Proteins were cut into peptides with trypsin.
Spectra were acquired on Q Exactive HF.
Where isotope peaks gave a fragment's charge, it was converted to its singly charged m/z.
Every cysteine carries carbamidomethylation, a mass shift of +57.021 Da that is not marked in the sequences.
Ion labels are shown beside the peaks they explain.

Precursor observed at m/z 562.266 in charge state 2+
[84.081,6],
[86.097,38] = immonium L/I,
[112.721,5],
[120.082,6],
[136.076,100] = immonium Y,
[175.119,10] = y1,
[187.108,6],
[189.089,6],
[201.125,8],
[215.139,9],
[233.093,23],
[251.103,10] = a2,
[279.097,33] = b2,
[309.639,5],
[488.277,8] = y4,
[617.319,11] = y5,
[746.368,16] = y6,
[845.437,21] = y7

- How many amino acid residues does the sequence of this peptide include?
  It has 9 residues.

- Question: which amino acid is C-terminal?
  Arginine, i.e. R.

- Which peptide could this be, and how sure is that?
    YDVEEEIAR	99%

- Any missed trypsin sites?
  Missed sites: 0.

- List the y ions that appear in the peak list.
  y1, y4, y5, y6 and y7.

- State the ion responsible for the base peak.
  What appears at m/z 136.076 is immonium Y, namely the immonium ion of tyrosine.

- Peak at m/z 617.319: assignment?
  m/z 617.319 is identified as y5, representing the last 5 residues (EEIAR), charge 1+.